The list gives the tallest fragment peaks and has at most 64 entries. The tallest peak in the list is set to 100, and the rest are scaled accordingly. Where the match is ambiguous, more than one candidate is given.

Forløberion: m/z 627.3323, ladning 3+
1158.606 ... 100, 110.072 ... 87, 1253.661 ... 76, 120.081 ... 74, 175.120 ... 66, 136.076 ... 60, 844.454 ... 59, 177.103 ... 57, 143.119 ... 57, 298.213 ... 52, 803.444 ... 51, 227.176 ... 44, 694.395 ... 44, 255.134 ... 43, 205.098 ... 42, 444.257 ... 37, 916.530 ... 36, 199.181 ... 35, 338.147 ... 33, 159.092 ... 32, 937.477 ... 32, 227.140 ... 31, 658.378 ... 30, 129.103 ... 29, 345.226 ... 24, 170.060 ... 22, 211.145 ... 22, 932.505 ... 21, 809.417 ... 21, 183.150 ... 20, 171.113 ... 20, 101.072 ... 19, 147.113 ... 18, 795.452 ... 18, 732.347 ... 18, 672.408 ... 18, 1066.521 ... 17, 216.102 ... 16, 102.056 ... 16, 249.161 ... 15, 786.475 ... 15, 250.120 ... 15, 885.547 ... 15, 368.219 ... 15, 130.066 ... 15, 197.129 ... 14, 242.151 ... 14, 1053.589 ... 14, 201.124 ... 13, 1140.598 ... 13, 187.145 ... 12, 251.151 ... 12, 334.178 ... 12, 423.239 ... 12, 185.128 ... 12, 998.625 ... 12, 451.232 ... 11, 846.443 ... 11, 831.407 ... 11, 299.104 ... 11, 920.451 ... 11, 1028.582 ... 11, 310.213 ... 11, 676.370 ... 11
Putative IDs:
  GFAGLYLPEHTHIPATR	0.90
Calculated mass: 1878.9741 Da; Intensity explained: 36%; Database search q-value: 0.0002; From protein: Phthiodiolone/phenolphthiodiolone dimycocerosates ketoreductase (SRIMR7_23060, A0ABY3Z4L7); Location: 27-43; Order not shown by the fragments: G1-F2, A3-L7, P8-E9, H12-I13, P14-T16
Interpreted peaks:
m/z 1158.606: y10
m/z 110.072: imm. H
m/z 120.081: imm. F
m/z 175.120: y1
m/z 136.076: imm. Y
m/z 177.103: a2
m/z 694.395: y6
m/z 205.098: b2
m/z 444.257: y4
m/z 932.505: y8
m/z 795.452: y7
m/z 102.056: imm. E
m/z 242.151: int(AGL)
m/z 1140.598: y10-H2O
m/z 334.178: int(GLY)

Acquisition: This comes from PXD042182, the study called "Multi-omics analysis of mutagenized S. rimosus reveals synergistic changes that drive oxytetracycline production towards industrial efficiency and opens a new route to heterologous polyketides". The origin of the sample is Streptomyces rimosus subsp. rimosus. Conditions of this sample: material: cells. Proteins were digested with trypsin. Mass spectrometer: Q Exactive HF. Charge deconvolution was applied to those fragments whose charge was readable.